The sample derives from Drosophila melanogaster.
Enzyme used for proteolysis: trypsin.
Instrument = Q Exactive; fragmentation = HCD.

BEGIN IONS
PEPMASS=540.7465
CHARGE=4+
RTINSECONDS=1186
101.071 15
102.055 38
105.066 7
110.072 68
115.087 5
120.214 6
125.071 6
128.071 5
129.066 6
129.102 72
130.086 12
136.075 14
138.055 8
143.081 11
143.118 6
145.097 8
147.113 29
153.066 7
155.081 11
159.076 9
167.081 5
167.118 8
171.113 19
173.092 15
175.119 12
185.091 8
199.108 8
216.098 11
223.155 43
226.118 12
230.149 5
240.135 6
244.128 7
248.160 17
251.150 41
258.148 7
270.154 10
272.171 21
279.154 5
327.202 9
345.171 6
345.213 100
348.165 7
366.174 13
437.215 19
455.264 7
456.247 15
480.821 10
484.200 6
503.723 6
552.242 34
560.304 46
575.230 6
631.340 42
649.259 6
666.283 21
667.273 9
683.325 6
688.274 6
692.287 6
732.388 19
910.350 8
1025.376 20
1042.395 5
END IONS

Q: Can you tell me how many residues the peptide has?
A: It has 20 residues.

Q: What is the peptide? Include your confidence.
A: HIDADNEDDKSSTTASQPTK, probability 99%

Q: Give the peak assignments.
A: 101.071 Q immonium, 102.055 E immonium, 110.072 H immonium, 129.102 y1-H2O, 130.086 y1-NH3, 145.097 internal TA-CO, 147.113 y1, 155.081 internal TA-H2O, 159.076 internal AS, 171.113 internal PT-CO, 173.092 internal TA, 199.108 internal PT, 216.098 internal SQ, 223.155 a2, 226.118 internal QP, 230.149 y2-H2O, 244.128 internal DK, 248.160 y2, 251.150 b2, 327.202 y3-H2O, 345.213 y3, 348.165 b3-H2O, 366.174 b3, 437.215 b4, 455.264 y4-H2O, 456.247 y4-NH3, 552.242 b5, 560.304 y5, 631.340 y6, 649.259 b6-NH3, 666.283 b6, 683.325 y13^2, 732.388 y7, 910.350 b8, 1025.376 b9